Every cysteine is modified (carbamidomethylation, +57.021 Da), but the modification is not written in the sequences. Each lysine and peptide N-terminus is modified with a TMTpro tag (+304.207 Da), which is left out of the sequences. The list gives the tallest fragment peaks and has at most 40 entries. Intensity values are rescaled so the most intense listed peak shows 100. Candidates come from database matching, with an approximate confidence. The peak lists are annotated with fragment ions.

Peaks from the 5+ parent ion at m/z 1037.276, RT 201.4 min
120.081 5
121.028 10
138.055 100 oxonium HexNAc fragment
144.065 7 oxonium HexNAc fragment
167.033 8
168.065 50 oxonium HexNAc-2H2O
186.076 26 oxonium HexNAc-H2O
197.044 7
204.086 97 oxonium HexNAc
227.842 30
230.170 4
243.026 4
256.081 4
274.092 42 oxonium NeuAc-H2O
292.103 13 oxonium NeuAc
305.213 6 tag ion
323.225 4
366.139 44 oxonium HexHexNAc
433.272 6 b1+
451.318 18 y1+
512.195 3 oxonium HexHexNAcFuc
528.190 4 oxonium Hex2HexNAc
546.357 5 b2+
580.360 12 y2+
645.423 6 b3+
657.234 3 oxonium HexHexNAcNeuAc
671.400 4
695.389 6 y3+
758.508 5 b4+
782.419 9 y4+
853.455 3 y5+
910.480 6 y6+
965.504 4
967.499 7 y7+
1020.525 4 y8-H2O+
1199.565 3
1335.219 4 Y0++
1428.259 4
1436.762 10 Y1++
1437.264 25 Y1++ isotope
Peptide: QLVLN[Glycan:HexNAc4Hex6Fuc1NeuAc2]LTGNTLCAGGASDEK, 0.90
Calculated mass: 5181.3183 Da; Share of listed intensity explained: 85%; Backbone bonds with an ion: 11 of 19; Order not shown by the fragments: N5-A13

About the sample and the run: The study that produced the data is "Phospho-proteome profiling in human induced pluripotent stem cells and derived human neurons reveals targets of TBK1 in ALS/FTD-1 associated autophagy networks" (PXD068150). Sample organism: Homo sapiens. The sample: method: TMTpro 18-plex, Orbitrap HCD MS2. Cleaved with trypsin. Fragmented using HCD.